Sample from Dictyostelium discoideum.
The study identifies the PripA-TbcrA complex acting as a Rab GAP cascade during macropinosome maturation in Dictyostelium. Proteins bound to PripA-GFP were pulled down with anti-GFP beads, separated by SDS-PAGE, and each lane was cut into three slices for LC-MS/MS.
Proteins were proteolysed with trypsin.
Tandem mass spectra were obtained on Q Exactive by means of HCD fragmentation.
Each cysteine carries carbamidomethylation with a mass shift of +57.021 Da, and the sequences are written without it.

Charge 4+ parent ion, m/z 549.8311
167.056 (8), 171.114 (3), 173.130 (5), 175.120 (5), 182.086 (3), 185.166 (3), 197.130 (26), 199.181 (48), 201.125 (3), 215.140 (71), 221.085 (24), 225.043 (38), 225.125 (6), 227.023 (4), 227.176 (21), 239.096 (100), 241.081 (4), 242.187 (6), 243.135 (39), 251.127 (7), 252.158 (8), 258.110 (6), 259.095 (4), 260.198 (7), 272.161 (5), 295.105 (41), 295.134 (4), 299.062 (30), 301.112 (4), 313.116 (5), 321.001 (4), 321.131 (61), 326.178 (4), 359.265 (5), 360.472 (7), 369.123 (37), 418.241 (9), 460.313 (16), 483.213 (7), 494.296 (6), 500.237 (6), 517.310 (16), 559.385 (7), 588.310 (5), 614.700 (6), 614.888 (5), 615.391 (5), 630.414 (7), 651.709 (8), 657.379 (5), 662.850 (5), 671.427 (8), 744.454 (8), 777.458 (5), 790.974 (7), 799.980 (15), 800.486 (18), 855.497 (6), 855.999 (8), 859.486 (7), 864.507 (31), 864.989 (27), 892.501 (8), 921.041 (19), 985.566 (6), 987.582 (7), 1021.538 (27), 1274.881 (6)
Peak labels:
ion	m/z
y(2)	260.20
y(3)	359.27
y(4)	460.31
y(5)	559.39
y(6)	630.41
y(7)	744.45
y(8)	859.49
y(9)	987.58
y(9)(2+)	494.30
y(11)(2+)	614.89
y(12)(2+)	671.43
y(14)(2+)	799.98
y(15)(2+)	864.51
y(16)(2+)	921.04
y(17)(2+)	985.57
y(17)(3+)	657.38
b(2)	227.18
y(2)-H2O	242.19
y(14)-H2O(2+)	790.97
y(15)-H2O(2+)	855.50
y(15)-NH3(2+)	856.00
a(2)	199.18
AVT internal	272.16
DNA internal	301.11
LEEQ internal	500.24
y(11)(2+) 13C	615.39
y(14)(2+) 13C	800.49
Peptide: ILELEEQLKLKDNAVTVIK [firm]
PTMs: none
Elemental formula: C99H174N24O31
Calculated monoisotopic mass: 2195.2777 Da
Precursor mass error: +8.0 ppm
Explained intensity: 30%
Bond coverage: 14 of 18
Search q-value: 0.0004
Protein match: PH domain-containing protein DDB_G0275795 (DDB_G0275795, Q1ZXL0)
Stretches of unproven order: E6-Q7, K9-L10, I18-K19